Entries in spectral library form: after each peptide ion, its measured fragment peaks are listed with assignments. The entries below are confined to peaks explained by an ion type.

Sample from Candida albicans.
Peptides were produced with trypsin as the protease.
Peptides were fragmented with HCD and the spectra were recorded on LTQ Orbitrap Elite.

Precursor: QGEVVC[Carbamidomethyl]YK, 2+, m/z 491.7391
101.072	21	a1
102.056	48	E immonium
129.103	100	y1-H2O
130.087	69	y1-NH3
133.044	44	C(cam) immonium
136.076	67	Y immonium
147.114	90	y1
168.077	20	b2-H2O
169.062	27	b2-NH3
298.104	30	b3-NH3
310.178	60	y2
470.210	72	y3
482.732	42	prec-H2O^2
495.264	37	b5-H2O
569.279	69	y4
668.349	23	y5
Confidence in the match: confident, 99%

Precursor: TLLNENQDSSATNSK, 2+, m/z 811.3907
101.072	8	Q immonium
129.103	16	y1-H2O
130.087	6	y1-NH3
147.113	10	y1
187.145	100	a2
200.141	5	LN-CO internal
215.140	78	b2
216.099	8	TN internal
226.083	7	NE-H2O internal
228.136	15	LN internal
234.147	13	y2
244.094	13	NE internal
328.226	7	b3
331.162	5	y3-NH3
348.190	18	y3
357.181	8	LNE internal
449.238	24	y4
520.276	13	y5
571.316	5	b5
607.309	13	y6
694.341	24	y7
809.369	25	y8
920.399	9	y9-NH3
937.432	11	y9
1034.443	7	y10-NH3
1051.471	26	y10
1163.494	6	y11-NH3
1180.514	16	y11
1277.529	9	y12-NH3
1294.560	25	y12
1390.621	5	y13-NH3
1407.654	10	y13
Confidence in the match: confident, 99%